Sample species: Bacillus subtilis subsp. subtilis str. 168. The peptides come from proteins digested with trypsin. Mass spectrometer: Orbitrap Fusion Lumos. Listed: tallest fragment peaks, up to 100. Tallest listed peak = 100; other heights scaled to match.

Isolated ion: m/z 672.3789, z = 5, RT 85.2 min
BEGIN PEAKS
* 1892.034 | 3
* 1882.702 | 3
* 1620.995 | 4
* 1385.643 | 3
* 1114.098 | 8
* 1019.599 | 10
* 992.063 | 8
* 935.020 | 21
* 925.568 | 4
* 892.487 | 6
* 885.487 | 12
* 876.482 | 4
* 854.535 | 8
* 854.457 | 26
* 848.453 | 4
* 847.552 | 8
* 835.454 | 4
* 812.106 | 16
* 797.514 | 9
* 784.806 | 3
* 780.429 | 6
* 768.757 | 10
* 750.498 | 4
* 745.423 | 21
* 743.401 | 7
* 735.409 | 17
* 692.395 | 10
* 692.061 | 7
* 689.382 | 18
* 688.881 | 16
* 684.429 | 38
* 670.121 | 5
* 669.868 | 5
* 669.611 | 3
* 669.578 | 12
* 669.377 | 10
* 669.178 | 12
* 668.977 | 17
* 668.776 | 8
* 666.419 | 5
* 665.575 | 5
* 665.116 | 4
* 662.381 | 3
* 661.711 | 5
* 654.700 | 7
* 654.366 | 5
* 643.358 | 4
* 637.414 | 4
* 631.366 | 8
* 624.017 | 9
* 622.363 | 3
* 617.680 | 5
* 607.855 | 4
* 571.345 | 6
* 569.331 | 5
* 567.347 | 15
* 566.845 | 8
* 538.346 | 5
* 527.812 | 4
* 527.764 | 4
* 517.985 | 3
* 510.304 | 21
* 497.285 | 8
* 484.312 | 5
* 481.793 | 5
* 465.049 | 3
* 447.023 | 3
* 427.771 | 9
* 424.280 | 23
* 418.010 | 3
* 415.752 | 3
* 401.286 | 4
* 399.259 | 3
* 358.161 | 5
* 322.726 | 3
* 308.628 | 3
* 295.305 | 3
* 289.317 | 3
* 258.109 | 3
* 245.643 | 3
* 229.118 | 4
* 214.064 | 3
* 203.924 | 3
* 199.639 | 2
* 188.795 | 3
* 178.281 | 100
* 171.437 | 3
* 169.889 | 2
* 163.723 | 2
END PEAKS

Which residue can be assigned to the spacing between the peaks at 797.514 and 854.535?
Observed 57.021, residue mass 57.021, matched to glycine (G).

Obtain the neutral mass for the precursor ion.
3356.858 Da [(m/z − 1.00728) × 5].

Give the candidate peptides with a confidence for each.
KIELSIIGAETELDRTVIDEIGDPLVHLIR
Reliability: high, 99%
Also possible: n/a

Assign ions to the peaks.
684.43	b6
854.46	y23³⁺
424.28	y7²⁺
935.02	b17²⁺
745.42	y13²⁺
510.30	y9²⁺
689.38	y12²⁺+i
668.98	precursor-NH3⁵⁺
688.88	y12²⁺
669.18	precursor-NH3⁵⁺+i
669.58	precursor-NH3⁵⁺+3i
885.49	b16²⁺
768.76	y20³⁺
692.40	y18³⁺+i
669.38	precursor-NH3⁵⁺+2i
1019.60	y9
427.77	b8²⁺
797.51	b7
847.55	y7
668.78	precursor-H2O⁵⁺
566.85	y10²⁺
497.29	y13³⁺
631.37	y11²⁺
854.54	b8
692.06	y18³⁺
654.70	y17³⁺+i
780.43	b21³⁺
571.35	b5
666.42	b6-H2O
538.35	y4
481.79	y8²⁺
358.16	internal ELD
484.31	b4
654.37	y17³⁺
569.33	b11-H2O²⁺
527.81	b10²⁺
876.48	b16-H2O²⁺
835.45	y22³⁺
637.41	y5
750.50	y6
925.57	b9
229.12	internal LD
401.29	y3
258.11	internal GAE
622.36	y11-H2O²⁺
399.26	b7²⁺

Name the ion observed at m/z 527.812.
At m/z 527.812 the ion is b10²⁺, which denotes the first 10 residues (KIELSIIGAE), charge 2+.

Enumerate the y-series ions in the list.
y3, y4, y5, y6, y7, y8, y9, y10, y11, y12, y13, y17, y18, y20, y22 and y23.

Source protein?
Chemotaxis protein CheA (cheA, P29072), residues 378 to 407.